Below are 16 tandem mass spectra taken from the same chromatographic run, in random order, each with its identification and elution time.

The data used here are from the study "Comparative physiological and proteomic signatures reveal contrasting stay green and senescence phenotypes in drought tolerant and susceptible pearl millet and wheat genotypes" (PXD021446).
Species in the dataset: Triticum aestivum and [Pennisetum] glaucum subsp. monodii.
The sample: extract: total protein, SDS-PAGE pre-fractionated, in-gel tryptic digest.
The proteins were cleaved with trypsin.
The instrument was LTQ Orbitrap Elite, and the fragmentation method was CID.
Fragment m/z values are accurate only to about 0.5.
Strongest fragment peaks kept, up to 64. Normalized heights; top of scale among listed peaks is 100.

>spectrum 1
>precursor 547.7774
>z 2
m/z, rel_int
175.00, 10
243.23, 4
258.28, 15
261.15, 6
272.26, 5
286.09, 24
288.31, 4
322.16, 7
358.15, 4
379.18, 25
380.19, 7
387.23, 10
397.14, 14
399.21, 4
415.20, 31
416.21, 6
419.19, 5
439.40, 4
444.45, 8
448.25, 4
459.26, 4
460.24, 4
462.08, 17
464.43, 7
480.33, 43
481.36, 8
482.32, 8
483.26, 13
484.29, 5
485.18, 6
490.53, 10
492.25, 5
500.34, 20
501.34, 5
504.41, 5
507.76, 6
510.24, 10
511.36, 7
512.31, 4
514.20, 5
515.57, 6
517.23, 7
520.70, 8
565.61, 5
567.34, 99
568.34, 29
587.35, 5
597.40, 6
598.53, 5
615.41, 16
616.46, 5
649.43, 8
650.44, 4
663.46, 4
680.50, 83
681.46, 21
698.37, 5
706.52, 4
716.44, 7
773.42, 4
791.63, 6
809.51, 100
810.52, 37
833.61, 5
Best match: DGIELSTGFR
Reliability: 99%
Alternative assignments: none
Peak labels: y1 175.00, a3 258.28, b3 286.09, y2 322.16, y3 379.18, y3 13C 380.19, a4 387.23, b4-H2O 397.14, b4 415.20, b4 13C 416.21, y8^2+ 462.08, y4 480.33, y4 13C 481.36, y9^2+ 490.53, a5 500.34, b5-H2O 510.24, y5 567.34, y5 13C 568.34, b6-H2O 597.40, b6 615.41, b6 13C 616.46, y6-NH3 663.46, y6 680.50, y6 13C 681.46, b7-H2O 698.37, b7 716.44, b8 773.42, y7 809.51, y7 13C 810.52
RT (min): 79.7

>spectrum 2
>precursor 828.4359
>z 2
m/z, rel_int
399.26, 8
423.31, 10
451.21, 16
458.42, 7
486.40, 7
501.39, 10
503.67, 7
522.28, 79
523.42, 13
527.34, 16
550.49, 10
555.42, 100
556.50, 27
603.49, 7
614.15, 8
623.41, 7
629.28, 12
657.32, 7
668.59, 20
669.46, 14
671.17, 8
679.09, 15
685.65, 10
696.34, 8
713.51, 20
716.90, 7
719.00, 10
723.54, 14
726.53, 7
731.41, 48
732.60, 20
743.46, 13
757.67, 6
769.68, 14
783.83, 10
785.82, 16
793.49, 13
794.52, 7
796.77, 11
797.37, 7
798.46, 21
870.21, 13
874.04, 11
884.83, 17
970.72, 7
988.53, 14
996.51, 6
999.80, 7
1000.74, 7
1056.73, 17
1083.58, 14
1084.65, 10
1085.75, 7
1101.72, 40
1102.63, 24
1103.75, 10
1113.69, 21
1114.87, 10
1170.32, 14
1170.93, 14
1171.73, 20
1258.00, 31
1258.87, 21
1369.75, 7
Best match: AVEVSGGGDDTLPAVLR
Reliability: 99%
Alternative assignments: none
Peak labels: b4 399.26, b5 486.40, y5 555.42, y5 13C 556.50, b8 657.32, y6 668.59, y14^2+ 679.09, y15^2+ 743.46, y7 769.68, y8 884.83, b11-H2O 970.72, b11 988.53, y9 999.80, y10 1056.73, b12-H2O 1083.58, b12-H2O 13C 1084.65, b12 1101.72, b12 13C 1102.63, y11 1113.69, y11 13C 1114.87, y12 1170.93, y13 1258.00, y13 13C 1258.87
RT (min): 81.0

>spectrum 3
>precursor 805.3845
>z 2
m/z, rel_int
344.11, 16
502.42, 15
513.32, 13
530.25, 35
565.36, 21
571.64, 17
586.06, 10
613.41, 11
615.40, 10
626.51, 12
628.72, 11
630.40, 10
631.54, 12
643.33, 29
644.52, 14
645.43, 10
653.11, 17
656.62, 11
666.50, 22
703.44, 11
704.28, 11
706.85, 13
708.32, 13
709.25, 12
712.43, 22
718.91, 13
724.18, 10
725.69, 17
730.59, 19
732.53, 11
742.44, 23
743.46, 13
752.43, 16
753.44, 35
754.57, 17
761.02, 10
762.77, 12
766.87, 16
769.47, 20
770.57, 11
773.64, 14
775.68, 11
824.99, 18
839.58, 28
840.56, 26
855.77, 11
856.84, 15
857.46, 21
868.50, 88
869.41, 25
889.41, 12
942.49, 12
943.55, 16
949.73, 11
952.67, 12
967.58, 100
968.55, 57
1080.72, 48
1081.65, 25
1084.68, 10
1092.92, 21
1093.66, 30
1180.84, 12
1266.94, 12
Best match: NNDWIVDSTYNLR
Reliability: 99%
Alternative assignments: none
Peak labels: b3 344.11, b4-NH3 513.32, b4 530.25, y4 565.36, a5 615.40, b5 643.33, b5 13C 644.52, y5 666.50, b6 742.44, b6 13C 743.46, y6 753.44, y6 13C 754.57, b7 857.46, y7 868.50, y7 13C 869.41, y8 967.58, y8 13C 968.55, y9 1080.72, y9 13C 1081.65
RT (min): 86.2

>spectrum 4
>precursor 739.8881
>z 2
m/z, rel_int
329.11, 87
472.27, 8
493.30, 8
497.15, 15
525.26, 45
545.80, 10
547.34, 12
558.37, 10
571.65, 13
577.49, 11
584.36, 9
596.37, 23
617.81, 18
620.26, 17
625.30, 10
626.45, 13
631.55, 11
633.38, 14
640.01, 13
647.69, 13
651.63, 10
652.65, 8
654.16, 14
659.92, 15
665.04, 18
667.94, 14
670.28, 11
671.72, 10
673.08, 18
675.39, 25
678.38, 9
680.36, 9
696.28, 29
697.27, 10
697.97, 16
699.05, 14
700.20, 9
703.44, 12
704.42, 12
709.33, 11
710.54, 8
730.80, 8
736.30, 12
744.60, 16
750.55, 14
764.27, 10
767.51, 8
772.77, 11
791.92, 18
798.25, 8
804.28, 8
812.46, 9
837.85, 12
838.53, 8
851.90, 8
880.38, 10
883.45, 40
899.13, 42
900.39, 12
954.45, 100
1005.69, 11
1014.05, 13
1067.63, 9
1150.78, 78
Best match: (+42.01)-AAAAVASNGGAAPVPGR
Reliability: 99%
Alternative assignments: none
Peak labels: y3 329.11, b6 497.15, y5 525.26, b7 584.36, y6 596.37, b8-H2O 680.36, precursor-H2O^2+ 730.80, b10 812.46, b11 883.45, b12 954.45, b14 1150.78
RT (min): 72.3

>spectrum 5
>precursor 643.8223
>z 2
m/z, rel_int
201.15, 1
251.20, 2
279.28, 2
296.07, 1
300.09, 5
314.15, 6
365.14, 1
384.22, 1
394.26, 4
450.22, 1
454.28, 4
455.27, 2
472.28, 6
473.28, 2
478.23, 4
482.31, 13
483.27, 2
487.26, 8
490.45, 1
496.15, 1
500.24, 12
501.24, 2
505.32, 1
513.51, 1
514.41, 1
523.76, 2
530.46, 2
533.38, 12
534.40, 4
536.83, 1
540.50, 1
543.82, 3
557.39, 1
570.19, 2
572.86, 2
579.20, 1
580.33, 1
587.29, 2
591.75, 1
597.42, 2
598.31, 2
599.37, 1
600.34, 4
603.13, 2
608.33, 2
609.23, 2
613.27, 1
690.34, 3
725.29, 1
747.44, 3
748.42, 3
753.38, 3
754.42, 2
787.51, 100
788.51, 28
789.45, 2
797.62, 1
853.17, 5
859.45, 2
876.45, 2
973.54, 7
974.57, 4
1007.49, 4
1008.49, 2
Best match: EALWPSLDEAR
Reliability: 99%
Alternative assignments: none
Peak labels: b3 314.15, y7^2+ 394.26, y8-H2O^2+ 478.23, b4-H2O 482.31, b4-H2O 13C 483.27, y8^2+ 487.26, b4 500.24, b4 13C 501.24, y9^2+ 543.82, y6 690.34, y7 787.51, y7 13C 788.51, y8 973.54, y8 13C 974.57
RT (min): 85.9

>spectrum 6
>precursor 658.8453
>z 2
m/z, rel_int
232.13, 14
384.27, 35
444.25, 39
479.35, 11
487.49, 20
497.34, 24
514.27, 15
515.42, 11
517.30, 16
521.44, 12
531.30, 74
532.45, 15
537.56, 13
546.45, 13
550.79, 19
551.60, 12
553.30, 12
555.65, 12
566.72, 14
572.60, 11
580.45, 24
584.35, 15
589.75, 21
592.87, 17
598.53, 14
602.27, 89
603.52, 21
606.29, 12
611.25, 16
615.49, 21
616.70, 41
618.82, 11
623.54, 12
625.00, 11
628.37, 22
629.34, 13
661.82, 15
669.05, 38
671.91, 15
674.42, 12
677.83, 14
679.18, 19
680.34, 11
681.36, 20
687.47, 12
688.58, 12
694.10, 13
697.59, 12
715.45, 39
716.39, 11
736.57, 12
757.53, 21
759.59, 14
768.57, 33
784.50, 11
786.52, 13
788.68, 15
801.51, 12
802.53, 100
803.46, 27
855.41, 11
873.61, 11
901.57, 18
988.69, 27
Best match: TGGLSVSLASPDGR
Reliability: 99%
Alternative assignments: none
Peak labels: y2 232.13, y4 444.25, b6-H2O 497.34, y5-NH3 514.27, y5 531.30, y5 13C 532.45, b7-H2O or y6-H2O 584.35, y6 or b7 602.27, y7 715.45, y7 13C 716.39, b9-H2O 768.57, b9 786.52, y8 802.53, y8 13C 803.46, b10 873.61, y9 901.57, y10 988.69
RT (min): 71.2

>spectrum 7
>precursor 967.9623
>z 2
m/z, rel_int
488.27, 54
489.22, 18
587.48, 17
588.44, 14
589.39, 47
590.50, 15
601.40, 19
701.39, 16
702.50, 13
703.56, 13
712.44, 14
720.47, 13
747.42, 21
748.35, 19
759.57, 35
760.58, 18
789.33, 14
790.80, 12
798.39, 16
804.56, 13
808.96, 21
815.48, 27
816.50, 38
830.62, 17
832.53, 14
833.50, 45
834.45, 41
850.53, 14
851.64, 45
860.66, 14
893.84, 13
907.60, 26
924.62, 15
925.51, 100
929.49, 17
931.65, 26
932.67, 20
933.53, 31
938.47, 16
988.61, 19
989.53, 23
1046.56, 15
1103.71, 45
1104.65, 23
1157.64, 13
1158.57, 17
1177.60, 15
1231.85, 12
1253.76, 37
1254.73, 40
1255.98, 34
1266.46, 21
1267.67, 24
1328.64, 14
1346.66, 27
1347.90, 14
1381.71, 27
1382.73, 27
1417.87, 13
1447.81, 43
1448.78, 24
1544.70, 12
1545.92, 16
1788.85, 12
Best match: GVYAYDYGDTAGLTPLMK
Reliability: 99%
Alternative assignments: none
Peak labels: y4 488.27, y4 13C 489.22, y5 589.39, y5 13C 590.50, y6 702.50, y7 759.57, y7 13C 760.58, y8 830.62, b7 832.53, y9 931.65, y9 13C 932.67, y10 1046.56, y11 1103.71, y11 13C 1104.65, b11-H2O 1158.57, b13-H2O 1328.64, b13 1346.66, y13 1381.71, y13 13C 1382.73, b14 1447.81, b14 13C 1448.78, b15 or y14 1544.70, b17 1788.85
RT (min): 90.1

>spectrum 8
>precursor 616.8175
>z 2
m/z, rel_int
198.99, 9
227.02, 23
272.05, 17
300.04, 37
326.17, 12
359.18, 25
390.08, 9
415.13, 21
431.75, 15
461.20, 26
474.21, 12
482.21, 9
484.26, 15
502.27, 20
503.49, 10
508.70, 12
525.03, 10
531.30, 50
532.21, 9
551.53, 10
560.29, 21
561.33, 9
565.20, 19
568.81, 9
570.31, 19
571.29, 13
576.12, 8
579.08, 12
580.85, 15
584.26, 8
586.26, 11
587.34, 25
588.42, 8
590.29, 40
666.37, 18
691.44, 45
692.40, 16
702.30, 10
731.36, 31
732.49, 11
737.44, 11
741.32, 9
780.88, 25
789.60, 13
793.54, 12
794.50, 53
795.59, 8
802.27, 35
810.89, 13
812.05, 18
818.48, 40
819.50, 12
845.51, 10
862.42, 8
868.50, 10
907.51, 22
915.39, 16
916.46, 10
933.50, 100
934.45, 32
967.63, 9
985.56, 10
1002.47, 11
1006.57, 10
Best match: IWDSLSGDLAR
Reliability: 99%
Alternative assignments: none
Peak labels: a2 272.05, b2 300.04, y3 359.18, b3 415.13, y4 474.21, b4-H2O 484.26, b4 502.27, y5 531.30, y5 13C 532.21, y10^2+ 560.29, b6 702.30, y7 731.36, y7 13C 732.49, b7-H2O 741.32, y8 818.48, y8 13C 819.50, y9 933.50, y9 13C 934.45
RT (min): 81.9

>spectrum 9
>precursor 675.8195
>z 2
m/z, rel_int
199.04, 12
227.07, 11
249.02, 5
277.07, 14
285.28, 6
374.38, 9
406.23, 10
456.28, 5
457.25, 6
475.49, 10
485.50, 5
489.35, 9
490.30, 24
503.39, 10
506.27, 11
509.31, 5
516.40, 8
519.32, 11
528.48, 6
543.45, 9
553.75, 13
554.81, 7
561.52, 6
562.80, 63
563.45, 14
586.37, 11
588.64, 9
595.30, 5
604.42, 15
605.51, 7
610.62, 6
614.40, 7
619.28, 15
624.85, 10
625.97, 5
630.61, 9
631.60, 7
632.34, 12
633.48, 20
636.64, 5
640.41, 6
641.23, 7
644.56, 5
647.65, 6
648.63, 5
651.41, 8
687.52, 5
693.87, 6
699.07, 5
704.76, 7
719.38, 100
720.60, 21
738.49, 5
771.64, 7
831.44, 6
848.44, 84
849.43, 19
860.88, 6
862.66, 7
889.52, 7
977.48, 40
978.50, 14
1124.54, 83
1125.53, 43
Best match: ILFEEGGDWER
Reliability: 99%
Alternative assignments: none
Peak labels: b3 374.38, y8^2+ 489.35, y3 490.30, b4 503.39, y9-H2O^2+ 553.75, y9^2+ 562.80, a5 604.42, b5-H2O 614.40, y10^2+ 619.28, b5 632.34, y6 719.38, y7-NH3 831.44, y7 848.44, y7 13C 849.43, y8 977.48, y8 13C 978.50, y9 1124.54, y9 13C 1125.53
RT (min): 83.4

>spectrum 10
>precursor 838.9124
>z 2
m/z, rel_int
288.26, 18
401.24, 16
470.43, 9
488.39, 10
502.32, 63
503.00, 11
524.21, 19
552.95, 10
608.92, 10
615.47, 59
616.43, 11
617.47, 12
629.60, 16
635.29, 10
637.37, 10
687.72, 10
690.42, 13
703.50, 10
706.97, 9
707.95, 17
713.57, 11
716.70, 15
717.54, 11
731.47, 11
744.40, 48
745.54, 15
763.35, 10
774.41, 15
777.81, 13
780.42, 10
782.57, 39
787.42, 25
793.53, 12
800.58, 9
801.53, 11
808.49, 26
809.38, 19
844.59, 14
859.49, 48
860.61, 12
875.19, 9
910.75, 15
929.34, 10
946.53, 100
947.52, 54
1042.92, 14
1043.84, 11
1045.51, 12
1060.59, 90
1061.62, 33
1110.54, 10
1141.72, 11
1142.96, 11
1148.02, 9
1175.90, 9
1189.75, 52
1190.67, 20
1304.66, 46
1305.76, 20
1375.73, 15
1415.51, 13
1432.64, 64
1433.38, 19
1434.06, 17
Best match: LMGADENSDELTILR
Reliability: 99%
Alternative assignments: none
Peak labels: y2 288.26, y3 401.24, y4 502.32, y5 615.47, y5 13C 616.43, y6 744.40, y6 13C 745.54, y14^2+ 782.57, y7 859.49, y7 13C 860.61, y8 946.53, y8 13C 947.52, y9 1060.59, y9 13C 1061.62, y10 1189.75, y10 13C 1190.67, y11 1304.66, y11 13C 1305.76, y12 1375.73, y13 1432.64
RT (min): 86.0

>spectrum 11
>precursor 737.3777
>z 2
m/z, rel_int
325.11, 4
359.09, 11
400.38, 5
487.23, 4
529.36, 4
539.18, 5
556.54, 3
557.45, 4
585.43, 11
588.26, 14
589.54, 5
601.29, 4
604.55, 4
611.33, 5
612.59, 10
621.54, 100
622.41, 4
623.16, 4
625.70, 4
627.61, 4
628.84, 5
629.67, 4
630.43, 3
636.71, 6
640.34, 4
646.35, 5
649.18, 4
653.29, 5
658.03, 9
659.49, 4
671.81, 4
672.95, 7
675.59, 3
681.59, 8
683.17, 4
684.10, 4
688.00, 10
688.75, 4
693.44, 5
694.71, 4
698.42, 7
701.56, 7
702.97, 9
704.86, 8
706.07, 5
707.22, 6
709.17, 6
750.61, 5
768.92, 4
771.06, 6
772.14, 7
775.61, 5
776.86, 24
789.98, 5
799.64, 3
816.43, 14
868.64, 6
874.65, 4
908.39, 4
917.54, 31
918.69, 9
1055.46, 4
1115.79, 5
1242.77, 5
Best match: MTPNITDITQPSR
Reliability: 90%
Alternative assignments: none
Peak labels: y3 359.09, y4 487.23, a5 529.36, b5-H2O 539.18, b5 557.45, y5 588.26, y11-H2O^2+ 612.59, y11^2+ 621.54, b6-H2O 640.34, b6 658.03, y7 816.43, y8 917.54, y8 13C 918.69
RT (min): 74.1

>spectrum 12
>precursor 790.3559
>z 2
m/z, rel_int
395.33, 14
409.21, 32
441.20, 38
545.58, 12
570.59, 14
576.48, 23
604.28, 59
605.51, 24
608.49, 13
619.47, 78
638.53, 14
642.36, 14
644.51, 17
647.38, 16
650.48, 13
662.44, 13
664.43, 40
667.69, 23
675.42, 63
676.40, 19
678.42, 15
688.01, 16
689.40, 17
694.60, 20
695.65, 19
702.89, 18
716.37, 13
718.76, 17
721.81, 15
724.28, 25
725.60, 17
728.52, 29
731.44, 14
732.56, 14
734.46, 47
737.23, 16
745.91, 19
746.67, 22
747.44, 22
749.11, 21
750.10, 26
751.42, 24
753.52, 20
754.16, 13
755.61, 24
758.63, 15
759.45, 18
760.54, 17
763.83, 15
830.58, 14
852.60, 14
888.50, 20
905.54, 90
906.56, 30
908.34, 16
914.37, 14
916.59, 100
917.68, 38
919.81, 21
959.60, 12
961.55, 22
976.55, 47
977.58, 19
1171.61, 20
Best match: (-17.03)-QVDDYAGNDPIFSR
Reliability: 99%
Alternative assignments: none
Peak labels: y3 409.21, b4 441.20, y10^2+ 570.59, b5 604.28, y5 619.47, a6 647.38, b6 675.42, b6 13C 676.40, y6 734.46, y8-NH3 888.50, y8 905.54, y8 13C 906.56, b9 961.55, y9 976.55, y9 13C 977.58, b11 1171.61
RT (min): 93.4

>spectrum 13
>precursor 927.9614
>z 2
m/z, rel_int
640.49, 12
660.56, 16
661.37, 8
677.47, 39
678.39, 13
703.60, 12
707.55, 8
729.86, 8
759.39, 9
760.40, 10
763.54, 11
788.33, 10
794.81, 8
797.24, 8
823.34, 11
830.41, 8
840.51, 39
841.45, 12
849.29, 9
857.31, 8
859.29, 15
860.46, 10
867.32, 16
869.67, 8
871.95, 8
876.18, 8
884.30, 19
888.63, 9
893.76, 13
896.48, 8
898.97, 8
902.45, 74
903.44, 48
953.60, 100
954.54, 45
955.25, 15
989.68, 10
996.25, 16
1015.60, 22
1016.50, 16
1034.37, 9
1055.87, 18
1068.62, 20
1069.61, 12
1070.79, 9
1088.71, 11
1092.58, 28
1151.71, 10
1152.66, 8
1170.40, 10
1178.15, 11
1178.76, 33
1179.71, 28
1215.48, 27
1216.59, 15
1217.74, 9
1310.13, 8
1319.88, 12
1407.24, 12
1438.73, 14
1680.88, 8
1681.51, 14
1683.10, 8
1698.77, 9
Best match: (-17.03)-QWVSRFDIYPYLER
Reliability: 99%
Alternative assignments: none
Peak labels: b5 640.49, y5 677.47, y5 13C 678.39, y11^2+ 729.86, a6 759.39, y6 840.51, y6 13C 841.45, b7 902.45, b7 13C 903.44, y7 953.60, y7 13C 954.54, b8 1015.60, b8 13C 1016.50, y8 1068.62, y8 13C 1069.61, b9 1178.76, b9 13C 1179.71, b11 1438.73, b13 1680.88
RT (min): 103.1

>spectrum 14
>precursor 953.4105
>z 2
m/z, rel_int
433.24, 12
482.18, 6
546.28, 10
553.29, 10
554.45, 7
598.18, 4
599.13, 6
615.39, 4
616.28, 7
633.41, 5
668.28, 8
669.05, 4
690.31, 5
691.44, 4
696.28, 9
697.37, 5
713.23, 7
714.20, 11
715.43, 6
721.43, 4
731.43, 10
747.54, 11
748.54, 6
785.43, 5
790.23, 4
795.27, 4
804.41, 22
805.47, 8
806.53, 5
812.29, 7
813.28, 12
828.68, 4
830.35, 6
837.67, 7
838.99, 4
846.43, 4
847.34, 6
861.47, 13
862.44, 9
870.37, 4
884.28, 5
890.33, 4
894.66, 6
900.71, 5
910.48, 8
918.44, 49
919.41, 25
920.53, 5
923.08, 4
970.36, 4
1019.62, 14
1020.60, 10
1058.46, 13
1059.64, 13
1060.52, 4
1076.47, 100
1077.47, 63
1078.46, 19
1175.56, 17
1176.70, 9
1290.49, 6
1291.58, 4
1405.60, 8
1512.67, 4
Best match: VDNGDDDVGTGGGGGSLGSGGR
Reliability: 99%
Alternative assignments: none
Peak labels: y5 433.24, y6 546.28, b6-H2O 598.18, b6-NH3 599.13, y7-H2O 615.39, y7 633.41, y8 690.31, b7-H2O 713.23, b7-NH3 714.20, b7 731.43, y9 747.54, y9 13C 748.54, y10 804.41, y10 13C 805.47, b8-H2O 812.29, b8-NH3 813.28, b8 830.35, y20^2+ 846.43, y11 861.47, y11 13C 862.44, b9-NH3 870.37, y12 918.44, y12 13C 919.41, b10-H2O 970.36, y13 1019.62, y13 13C 1020.60, y14-H2O 1058.46, y14 1076.47, y14 13C 1077.47, y15 1175.56, y15 13C 1176.70, y17 1405.60, b18-H2O 1512.67
RT (min): 57.4

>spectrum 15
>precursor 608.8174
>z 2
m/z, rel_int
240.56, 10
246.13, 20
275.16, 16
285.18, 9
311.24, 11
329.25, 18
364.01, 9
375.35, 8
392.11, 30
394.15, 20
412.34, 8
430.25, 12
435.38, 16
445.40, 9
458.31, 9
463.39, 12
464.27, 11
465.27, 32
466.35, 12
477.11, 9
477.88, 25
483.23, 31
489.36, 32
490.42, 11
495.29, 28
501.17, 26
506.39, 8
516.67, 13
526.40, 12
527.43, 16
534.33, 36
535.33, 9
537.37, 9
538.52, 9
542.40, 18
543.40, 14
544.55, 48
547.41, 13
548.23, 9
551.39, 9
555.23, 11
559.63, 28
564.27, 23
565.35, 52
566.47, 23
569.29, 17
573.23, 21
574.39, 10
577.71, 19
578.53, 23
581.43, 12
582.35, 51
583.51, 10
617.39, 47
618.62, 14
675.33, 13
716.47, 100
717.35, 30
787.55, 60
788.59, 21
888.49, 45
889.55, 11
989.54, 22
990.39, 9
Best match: AGVTTAVQNEAR
Reliability: 99%
Alternative assignments: none
Peak labels: y2 246.13, b4-H2O 311.24, b4 329.25, y3 375.35, b5-H2O 412.34, b5 430.25, b6-H2O 483.23, y4 489.36, y4 13C 490.42, b6 501.17, b7-H2O 582.35, b7-H2O 13C 583.51, y5 617.39, y6 716.47, y6 13C 717.35, y7 787.55, y7 13C 788.59, y8 888.49, y8 13C 889.55, y9 989.54, y9 13C 990.39
RT (min): 51.6

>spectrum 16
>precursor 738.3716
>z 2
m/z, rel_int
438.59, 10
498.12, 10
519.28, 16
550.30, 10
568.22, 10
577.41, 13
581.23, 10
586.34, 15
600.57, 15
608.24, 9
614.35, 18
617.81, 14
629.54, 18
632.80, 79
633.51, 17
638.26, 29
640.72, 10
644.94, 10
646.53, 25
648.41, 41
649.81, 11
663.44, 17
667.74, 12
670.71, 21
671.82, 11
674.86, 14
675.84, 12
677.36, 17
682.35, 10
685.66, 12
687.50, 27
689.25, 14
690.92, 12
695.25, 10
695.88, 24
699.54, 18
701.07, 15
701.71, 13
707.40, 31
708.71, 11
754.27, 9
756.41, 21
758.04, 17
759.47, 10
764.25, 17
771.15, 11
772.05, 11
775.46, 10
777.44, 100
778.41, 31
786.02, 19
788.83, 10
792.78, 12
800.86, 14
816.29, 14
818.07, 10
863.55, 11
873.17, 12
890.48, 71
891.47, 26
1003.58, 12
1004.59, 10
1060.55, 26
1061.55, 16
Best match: LSSQGLIEESEGAR
Reliability: 99%
Alternative assignments: none
Peak labels: y5 519.28, b6 586.34, y6 648.41, b7 699.54, y7 777.44, y7 13C 778.41, y8 890.48, y8 13C 891.47, y9 1003.58, y9 13C 1004.59, y10 1060.55, y10 13C 1061.55
RT (min): 68.0